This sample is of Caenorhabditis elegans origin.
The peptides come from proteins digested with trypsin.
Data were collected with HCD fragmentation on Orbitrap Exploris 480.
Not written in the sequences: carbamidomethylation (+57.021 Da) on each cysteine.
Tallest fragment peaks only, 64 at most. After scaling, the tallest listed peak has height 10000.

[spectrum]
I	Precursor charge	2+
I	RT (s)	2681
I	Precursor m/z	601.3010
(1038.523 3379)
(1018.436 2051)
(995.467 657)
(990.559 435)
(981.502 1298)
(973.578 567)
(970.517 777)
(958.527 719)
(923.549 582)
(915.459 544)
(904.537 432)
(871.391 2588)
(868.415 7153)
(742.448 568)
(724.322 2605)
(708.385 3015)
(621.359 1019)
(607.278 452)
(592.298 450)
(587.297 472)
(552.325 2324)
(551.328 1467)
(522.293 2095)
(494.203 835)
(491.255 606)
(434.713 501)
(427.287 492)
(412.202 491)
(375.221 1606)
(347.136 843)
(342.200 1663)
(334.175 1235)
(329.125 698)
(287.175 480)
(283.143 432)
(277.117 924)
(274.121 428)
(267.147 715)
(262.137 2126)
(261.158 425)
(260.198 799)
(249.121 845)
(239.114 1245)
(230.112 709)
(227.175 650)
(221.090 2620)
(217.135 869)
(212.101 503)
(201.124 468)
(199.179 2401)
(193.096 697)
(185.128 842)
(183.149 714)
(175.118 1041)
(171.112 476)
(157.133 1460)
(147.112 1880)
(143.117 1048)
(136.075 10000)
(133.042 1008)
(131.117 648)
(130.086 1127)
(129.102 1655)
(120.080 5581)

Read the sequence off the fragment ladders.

Precursor (2+) at m/z 601.3010: neutral mass 1200.587 Da.

Starting from water plus a proton (19.018), the y series reads from the C-terminus:
y1 147.112: +128.094 = K
y2 262.137: +115.025 = D
y3 375.221: +113.084 = L/I
y4 522.293: +147.072 = F
y5 621.359: +99.066 = V
y6 708.385: +87.026 = S
y7 868.415: +160.030 = C(+57.02)
y8 981.502: +113.087 = L/I
y9 1038.523: +57.021 = G
What is left from the last y ion to MH+: 163.07 = Y

The b ions, taken from the N-terminus, build up from a proton (1.007):
b2 221.090: +220.083 = perhaps G + Y (order unknown)
b3 334.175: +113.085 = L/I
b4 494.203: +160.028 = C(+57.02)

The peptide in the match is YGICSVFIDK, at 1200.585 Da by calculation. Telling L from I takes more than these masses.

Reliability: confident
Annotated peaks: 147.112 (y1) | 262.137 (y2) | 375.221 (y3) | 522.293 (y4) | 621.359 (y5) | 708.385 (y6) | 868.415 (y7) | 434.713 (y7^2) | 981.502 (y8) | 491.255 (y8^2) | 1038.523 (y9) | 221.090 (b2) | 334.175 (b3) | 494.203 (b4) | 129.102 (y1-H2O) | 130.086 (y1-NH3) | 193.096 (a2) | 592.298 (precursor-H2O^2) | 143.117 (int GI-CO) | 171.112 (int GI) | 261.158 (int FI) | 274.121 (int IC) | 329.125 (int CSV-H2O) | 347.136 (int CSV) | 120.080 (imm F) | 133.042 (imm C(cam)) | 136.075 (imm Y)